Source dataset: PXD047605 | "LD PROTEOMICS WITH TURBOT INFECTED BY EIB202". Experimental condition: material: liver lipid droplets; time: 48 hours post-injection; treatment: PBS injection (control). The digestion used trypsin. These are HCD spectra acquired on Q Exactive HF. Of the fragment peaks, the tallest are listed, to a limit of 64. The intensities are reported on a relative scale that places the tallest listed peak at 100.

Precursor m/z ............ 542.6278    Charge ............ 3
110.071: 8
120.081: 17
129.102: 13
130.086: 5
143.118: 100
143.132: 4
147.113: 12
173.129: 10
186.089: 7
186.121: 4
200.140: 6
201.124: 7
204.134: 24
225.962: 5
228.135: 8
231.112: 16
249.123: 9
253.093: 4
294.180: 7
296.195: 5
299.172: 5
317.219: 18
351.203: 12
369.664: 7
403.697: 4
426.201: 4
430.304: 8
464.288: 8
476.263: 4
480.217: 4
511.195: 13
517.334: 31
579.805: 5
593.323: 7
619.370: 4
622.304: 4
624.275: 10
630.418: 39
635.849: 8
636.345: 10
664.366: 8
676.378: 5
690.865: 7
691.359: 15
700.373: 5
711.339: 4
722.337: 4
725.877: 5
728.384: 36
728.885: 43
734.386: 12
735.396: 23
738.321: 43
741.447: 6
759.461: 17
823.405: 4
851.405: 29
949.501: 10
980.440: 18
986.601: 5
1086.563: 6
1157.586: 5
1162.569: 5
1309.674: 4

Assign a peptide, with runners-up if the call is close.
{"[+57.0215]-LGQLAHDVAAELGFK": "85%"}

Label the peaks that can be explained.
[(110.07, "Imm-H"), (120.08, "Imm-F"), (129.10, "y1-H2O+"), (130.09, "y1-NH3+"), (143.12, "a1+"), (147.11, "y1+"), (200.14, "a2+"), (228.14, "b2+"), (294.18, "y2+"), (299.17, "int(GQL)"), (351.20, "y3+"), (464.29, "y4+"), (593.32, "y5+"), (635.85, "y12++"), (636.35, "y12++ isotope"), (664.37, "y6+"), (690.87, "y13-H2O++"), (691.36, "y13-NH3++"), (728.38, "y14++"), (728.89, "y14++ isotope"), (735.40, "y7+"), (949.50, "y9+"), (1086.56, "y10+"), (1157.59, "y11+"), (1162.57, "b11+")]

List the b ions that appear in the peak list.
b2 and b11.